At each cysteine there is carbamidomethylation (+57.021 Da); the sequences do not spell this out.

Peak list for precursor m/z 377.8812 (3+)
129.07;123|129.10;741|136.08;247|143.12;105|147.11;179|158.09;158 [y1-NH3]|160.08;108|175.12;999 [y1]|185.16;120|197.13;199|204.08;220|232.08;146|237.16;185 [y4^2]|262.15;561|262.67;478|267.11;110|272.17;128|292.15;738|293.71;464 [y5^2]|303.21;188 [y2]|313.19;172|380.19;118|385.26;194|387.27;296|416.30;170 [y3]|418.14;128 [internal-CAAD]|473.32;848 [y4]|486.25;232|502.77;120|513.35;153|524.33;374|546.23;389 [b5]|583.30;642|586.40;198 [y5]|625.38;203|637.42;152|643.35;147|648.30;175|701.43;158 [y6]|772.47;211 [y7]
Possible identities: {"KCAADLGLKR": "99%"}
PTMs: only the fixed ones; Molecular formula: C47H86N16O14S; Monoisotopic mass: 1130.6230 Da; Precursor mass error: -1.1 ppm; From protein: Adenosine 5'-monophosphoramidase HINT1 (Hint1, P70349); Species: Mus musculus; Observed mass: 1130.622 Da

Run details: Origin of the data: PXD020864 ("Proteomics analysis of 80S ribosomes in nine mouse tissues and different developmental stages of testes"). The sample was prepared from Mus musculus. Sample conditions: material: brain; time: adult; extract: 80S ribosome (monosome) proteins. The protein sample was treated with trypsin for digestion. Fragmentation: HCD; instrument: Orbitrap Fusion Lumos.